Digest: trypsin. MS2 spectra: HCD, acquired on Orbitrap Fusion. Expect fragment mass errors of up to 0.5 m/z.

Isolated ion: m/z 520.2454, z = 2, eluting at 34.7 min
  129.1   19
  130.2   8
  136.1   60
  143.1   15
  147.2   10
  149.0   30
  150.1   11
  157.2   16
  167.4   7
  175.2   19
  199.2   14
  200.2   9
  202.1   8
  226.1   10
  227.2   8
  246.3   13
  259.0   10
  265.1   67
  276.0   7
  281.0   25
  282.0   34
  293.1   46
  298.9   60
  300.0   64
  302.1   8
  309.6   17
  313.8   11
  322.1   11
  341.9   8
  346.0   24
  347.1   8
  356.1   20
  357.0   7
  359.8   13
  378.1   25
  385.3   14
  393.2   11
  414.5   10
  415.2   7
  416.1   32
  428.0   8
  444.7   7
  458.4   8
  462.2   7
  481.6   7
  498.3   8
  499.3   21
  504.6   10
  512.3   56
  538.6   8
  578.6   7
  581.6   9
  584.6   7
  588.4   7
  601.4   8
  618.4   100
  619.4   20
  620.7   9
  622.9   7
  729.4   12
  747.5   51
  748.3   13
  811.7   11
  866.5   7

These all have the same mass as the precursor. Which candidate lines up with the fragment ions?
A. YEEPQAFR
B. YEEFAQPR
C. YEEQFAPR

A. How many b and y ions does each candidate match? 7 for A, 5 for B and 5 for C.

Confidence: 0.98
Ion assignments: 618.4 -> y5, 265.1 -> a2, 747.5 -> y6, 293.1 -> b2, 619.4 -> y5 M+1, 175.2 -> y1, 157.2 -> y1-H2O, 748.3 -> y6 M+1, 729.4 -> y6-H2O, 322.1 -> y2, 393.2 -> y3